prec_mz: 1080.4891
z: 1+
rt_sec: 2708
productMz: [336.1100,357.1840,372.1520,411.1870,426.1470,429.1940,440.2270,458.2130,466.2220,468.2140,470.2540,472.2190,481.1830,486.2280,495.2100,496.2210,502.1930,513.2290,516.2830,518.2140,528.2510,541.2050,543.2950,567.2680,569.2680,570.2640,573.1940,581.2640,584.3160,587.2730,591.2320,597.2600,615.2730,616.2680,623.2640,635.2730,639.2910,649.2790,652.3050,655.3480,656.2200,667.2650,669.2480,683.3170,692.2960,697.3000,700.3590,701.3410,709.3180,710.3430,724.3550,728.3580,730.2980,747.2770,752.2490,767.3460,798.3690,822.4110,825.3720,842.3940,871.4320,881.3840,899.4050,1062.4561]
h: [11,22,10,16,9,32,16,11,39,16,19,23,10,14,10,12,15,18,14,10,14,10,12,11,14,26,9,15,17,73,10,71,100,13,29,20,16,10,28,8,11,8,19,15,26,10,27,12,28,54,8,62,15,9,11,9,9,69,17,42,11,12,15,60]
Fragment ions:
357.1840 → int(IGW)
411.1870 → b4-H2O
429.1940 → b4
466.2220 → y4
486.2280 → int(EIGW)
587.2730 → a5
597.2600 → b5-H2O
615.2730 → b5
616.2680 → b5 M+1
635.2730 → y5-NH3
652.3050 → y5
692.2960 → y6-NH3
700.3590 → a6
709.3180 → y6
710.3430 → b6-H2O
728.3580 → b6
822.4110 → y7
825.3720 → b7-NH3
842.3940 → b7
871.4320 → a8
881.3840 → b8-H2O
899.4050 → b8
1062.4561 → p-H2O
Matches:
- EEIGWLNGY	99%
Modified residues: none; Formula: C50H69N11O16; Theoretical neutral mass: 1079.4924 Da; Backbone bonds with an ion: 7 of 8; Protein match: Phosphatidylinositol 3-kinase regulatory subunit alpha (PIK3R1, P27986); Protein's organism: Homo sapiens; Precursor neutral mass: 1079.482 Da; Order not shown by the fragments: none

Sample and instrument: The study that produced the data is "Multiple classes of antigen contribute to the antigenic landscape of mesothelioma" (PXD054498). Origin (species): Homo sapiens. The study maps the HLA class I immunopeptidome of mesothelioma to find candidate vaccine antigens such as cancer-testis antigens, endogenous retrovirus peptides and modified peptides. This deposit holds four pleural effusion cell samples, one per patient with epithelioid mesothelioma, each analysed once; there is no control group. Experimental condition: material: pleural effusion cells; clinical group: epithelioid malignant pleural mesothelioma; extract: HLA class I peptides (W6/32 immunoprecipitation). No protease digestion was performed before the peptides were measured. The mass spectrometer used for acquisition was Bruker Daltonics timsTOF series.